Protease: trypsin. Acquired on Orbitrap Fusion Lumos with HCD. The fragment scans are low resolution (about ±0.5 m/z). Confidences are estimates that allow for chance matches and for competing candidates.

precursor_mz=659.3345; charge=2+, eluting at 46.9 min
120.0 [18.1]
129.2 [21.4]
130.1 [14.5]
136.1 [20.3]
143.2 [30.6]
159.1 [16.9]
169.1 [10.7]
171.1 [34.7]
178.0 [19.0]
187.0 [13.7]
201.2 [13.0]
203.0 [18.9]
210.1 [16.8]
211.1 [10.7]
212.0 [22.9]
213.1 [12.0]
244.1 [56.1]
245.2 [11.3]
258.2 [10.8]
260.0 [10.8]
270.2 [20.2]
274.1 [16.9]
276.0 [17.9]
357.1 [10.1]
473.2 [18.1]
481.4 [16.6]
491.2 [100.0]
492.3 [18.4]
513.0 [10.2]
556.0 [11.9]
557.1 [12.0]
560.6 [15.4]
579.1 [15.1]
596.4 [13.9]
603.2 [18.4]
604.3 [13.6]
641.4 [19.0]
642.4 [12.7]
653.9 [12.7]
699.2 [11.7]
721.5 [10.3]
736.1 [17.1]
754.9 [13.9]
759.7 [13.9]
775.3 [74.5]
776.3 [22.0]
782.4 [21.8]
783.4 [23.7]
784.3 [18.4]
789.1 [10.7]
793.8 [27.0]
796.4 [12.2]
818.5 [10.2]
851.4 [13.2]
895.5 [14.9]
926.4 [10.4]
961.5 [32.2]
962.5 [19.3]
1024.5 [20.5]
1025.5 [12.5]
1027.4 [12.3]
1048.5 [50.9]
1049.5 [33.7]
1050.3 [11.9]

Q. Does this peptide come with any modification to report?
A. None to report.

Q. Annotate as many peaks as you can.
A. y5 = 491.2, y6 = 604.3, y8 = 775.3, y9 = 961.5, y9²⁺ = 481.4, y10 = 1048.5, b2 = 171.1, b3 = 270.2, b4 = 357.1, b10 = 1027.4, y3-NH3 = 274.1, y5-H2O = 473.2, a2 = 143.2, W immonium = 159.1, y5 M+1 = 492.3, y8 M+1 = 776.3, y9 M+1 = 962.5, y10 M+1 = 1049.5

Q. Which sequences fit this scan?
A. GLVSWGNIPCGSK
ID confidence: very strong

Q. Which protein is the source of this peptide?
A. Kallikrein-6 (KLK6, Q92876), residues 209 to 221.

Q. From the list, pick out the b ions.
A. b2, b3, b4 and b10.

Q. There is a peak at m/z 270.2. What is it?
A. m/z 270.2 is assigned as b3, that is, the first 3 residues (GLV), charge 1+.